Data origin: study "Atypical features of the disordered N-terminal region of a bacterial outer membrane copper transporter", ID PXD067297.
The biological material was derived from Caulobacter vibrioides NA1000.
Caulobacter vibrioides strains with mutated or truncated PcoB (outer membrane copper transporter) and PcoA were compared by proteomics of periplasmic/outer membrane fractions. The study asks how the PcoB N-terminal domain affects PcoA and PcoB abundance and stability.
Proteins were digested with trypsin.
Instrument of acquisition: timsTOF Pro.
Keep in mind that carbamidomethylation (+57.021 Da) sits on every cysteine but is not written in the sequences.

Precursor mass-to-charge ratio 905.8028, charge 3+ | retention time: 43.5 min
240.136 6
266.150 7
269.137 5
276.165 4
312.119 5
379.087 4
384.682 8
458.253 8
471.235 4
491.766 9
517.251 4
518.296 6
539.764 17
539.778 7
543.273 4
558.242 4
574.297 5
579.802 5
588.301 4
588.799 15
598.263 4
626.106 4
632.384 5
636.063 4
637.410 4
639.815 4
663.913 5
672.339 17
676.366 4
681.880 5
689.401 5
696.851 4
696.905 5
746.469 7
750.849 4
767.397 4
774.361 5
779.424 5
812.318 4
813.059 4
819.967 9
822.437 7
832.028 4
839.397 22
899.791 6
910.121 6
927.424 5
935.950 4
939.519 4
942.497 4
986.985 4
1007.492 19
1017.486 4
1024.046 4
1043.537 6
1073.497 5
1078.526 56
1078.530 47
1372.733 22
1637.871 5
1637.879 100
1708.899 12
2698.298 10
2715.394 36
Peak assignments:
internal APA	240.136
internal PAP	266.150
b7 2+	384.682
b4	471.235
y4	518.296
b11 2+	539.764
b12 2+	588.301
b14 2+	672.339
b8	839.397
precursor-H2O 3+	899.791
b19-NH3 2+	927.424
b19 2+	935.950
b10	1007.492
b11	1078.526
y12	1372.733
y15	1637.871
y16	1708.899
precursor	2715.394
Peptide: RQDAAEPAPAAPPAPTAEETLLTEIR - 0.90
Modified residues: none | Explained intensity: 40% | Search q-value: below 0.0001 | From protein: Large-conductance mechanosensitive channel (mscL, B8H6A4) | Residues: 107-132 | Protein's organism: Caulobacter vibrioides | Neutral mass: 2714.387 Da